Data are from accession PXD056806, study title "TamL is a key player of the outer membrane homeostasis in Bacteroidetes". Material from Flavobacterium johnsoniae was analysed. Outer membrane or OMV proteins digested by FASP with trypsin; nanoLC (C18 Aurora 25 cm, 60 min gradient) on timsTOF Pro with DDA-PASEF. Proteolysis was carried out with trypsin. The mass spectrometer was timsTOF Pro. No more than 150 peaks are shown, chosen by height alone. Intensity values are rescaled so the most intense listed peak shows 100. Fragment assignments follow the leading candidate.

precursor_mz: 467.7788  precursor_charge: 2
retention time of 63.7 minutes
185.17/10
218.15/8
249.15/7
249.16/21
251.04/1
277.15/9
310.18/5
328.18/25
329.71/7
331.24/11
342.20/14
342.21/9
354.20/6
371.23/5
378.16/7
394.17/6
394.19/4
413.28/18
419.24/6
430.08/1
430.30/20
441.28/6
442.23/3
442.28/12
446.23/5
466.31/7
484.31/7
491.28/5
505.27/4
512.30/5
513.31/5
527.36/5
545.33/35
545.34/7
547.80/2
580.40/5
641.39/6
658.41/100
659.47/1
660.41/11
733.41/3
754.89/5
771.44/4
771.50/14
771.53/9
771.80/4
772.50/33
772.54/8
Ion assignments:
y2 +AK	218.15
y3 +I	331.24
y4 +V	430.30
y5 +D	545.33
y6 +I	658.41
y6^2	329.71
y7 +L	771.50
b2 +YL	277.15
b4 +ID	505.27
y4-NH3	413.28
y6-NH3	641.39
a2	249.16
internal-LID	342.21
Putative peptide: YLIDVIAK (confidence 0.90)
Modifications: none | Chemical formula: C45H75N9O12 | Precursor mass error: -11.2 ppm | Cleavages seen: 6 of 7 | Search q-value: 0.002 | Protein's organism: Flavobacterium johnsoniae | Neutral mass: 933.543 Da | Termini: one end was not made by the enzyme